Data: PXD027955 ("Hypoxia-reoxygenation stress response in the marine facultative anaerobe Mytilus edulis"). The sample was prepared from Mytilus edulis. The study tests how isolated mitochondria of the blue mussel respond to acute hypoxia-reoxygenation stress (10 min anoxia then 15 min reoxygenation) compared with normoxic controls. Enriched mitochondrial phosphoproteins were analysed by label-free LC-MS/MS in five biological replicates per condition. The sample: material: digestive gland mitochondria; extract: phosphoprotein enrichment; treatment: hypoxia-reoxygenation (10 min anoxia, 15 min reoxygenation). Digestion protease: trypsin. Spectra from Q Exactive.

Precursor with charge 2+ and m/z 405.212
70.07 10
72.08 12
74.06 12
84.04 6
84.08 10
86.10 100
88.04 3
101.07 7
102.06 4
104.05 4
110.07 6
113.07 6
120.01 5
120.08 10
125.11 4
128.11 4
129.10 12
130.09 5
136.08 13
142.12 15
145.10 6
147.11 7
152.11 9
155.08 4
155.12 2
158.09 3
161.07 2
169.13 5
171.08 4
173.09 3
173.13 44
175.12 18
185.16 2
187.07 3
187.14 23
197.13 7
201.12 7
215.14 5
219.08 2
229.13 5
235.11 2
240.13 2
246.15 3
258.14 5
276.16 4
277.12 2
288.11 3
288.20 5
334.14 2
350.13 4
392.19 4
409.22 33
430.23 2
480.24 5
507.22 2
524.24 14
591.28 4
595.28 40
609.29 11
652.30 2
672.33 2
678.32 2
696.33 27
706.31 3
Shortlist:
1. LTADYAR (99%)
Modified residues: none | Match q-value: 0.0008 | Residues whose order the peaks leave open: none
Peaks accounted for: imm. T at 74.06, imm. L/I at 86.10, imm. D at 88.04, imm. Y at 136.08, y1-NH3 at 158.09, y1 at 175.12, int AD at 187.07, a2 at 187.14, b2-H2O at 197.13, b2 at 215.14, y2-NH3 at 229.13, int YA at 235.11, y2 at 246.15, int ADY at 350.13, y3-NH3 at 392.19, y3 at 409.22, y4-NH3 at 507.22, y4 at 524.24, y5 at 595.28, y6-H2O at 678.32, y6 at 696.33